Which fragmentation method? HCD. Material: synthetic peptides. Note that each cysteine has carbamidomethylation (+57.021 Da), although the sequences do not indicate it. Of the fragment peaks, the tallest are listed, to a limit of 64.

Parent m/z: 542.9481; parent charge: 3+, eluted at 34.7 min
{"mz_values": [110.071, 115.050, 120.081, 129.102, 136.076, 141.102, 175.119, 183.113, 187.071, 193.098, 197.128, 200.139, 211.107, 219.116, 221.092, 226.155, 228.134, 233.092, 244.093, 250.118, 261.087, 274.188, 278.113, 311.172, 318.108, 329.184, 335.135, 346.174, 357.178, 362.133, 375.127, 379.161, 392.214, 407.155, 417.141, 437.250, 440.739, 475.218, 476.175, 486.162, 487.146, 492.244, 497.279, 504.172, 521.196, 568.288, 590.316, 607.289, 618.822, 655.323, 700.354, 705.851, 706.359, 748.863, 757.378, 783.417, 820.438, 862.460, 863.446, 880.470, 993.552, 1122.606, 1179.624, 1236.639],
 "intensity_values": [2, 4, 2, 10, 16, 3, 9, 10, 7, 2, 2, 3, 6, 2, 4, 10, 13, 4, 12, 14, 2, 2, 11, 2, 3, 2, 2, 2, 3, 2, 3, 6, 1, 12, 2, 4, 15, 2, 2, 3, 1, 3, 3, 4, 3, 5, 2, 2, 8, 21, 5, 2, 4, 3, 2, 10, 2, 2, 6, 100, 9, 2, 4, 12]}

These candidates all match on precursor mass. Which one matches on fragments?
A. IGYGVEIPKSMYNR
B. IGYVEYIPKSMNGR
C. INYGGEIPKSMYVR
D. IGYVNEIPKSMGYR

Final answer: C, INYGGEIPKSMYVR.

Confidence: very strong, 99%
Peak assignments: 880.470 y7 | 655.323 y5 | 136.076 imm(Y) | 440.739 y7^2 | 250.118 internal NY-28 | 228.134 b2 | 244.093 internal GGE | 407.155 internal YGGE | 1236.639 y11 | 278.113 internal NY | 783.417 y6 | 226.155 internal PK | 175.119 y1 | 993.552 y8 | 618.822 y11^2 | 187.071 internal GE | 211.107 b2-17 | 863.446 y7-17 | 700.354 y12^2 | 568.288 y4 | 1179.624 y10 | 706.359 internal PKSMYV | 221.092 internal YG | 115.050 internal GG | 437.250 y3 | 200.139 a2 | 357.178 internal GGEI | 497.279 y8^2 | 748.863 y13-17^2 | 862.460 y7-18 | 607.289 internal PKSMY | 757.378 y13^2 | 1122.606 y9 | 590.316 y10^2 | 274.188 y2 | 193.098 internal YG-28 | 335.135 internal NYG | 392.214 y6^2